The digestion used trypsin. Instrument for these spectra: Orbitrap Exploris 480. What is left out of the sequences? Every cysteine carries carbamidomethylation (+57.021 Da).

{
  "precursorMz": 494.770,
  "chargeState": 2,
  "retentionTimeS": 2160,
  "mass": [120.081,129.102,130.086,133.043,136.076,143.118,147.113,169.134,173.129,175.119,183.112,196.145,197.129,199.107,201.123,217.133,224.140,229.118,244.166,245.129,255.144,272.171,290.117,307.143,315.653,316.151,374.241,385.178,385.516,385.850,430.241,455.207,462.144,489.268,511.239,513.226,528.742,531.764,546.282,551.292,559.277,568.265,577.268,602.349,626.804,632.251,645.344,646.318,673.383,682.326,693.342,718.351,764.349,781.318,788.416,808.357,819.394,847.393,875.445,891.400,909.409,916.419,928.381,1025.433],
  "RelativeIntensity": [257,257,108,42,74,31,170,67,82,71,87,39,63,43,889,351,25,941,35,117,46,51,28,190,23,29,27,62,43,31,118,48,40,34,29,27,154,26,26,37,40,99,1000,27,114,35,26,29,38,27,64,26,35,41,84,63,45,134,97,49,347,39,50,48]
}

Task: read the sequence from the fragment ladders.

Precursor record: m/z 494.770 | charge 2+ | neutral mass 987.525 Da.

y series, reading in from the C-terminus, initial value water plus a proton (19.018):
y1 147.113: +128.095 = K
y3 374.241: +227.128 = a gap that could be A + R, or L/I + N, or Q + V
y4 489.268: +115.027 = D
y5 602.349: +113.081 = L/I
y6 673.383: +71.034 = A
y7 788.416: +115.033 = D
y8 875.445: +87.029 = S
Remaining mass between the last y ion and MH+: 113.09 = L/I

b series, read from the N-terminus, beginning at a proton (1.007):
b2 201.123: +200.116 = a gap that could be L/I + S, or T + V
b3 316.151: +115.028 = D

Together the steps give LSDALD(227.128 Da)K, with each open stretch written as its mass. L = Leu or Ile.

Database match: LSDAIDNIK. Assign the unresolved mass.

227.128: NI, 227.127 by calculation
The peptide's calculated mass is 987.524 Da.

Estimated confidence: confident, 99%
Fragment annotation: y1-H2O at 129.102; y1-NH3 at 130.086; y1 at 147.113; a2 at 173.129; b2-H2O at 183.112; b2 at 201.123; b3 at 316.151; y3 at 374.241; y4 at 489.268; y5 at 602.349; y6 at 673.383; y7 at 788.416; y8 at 875.445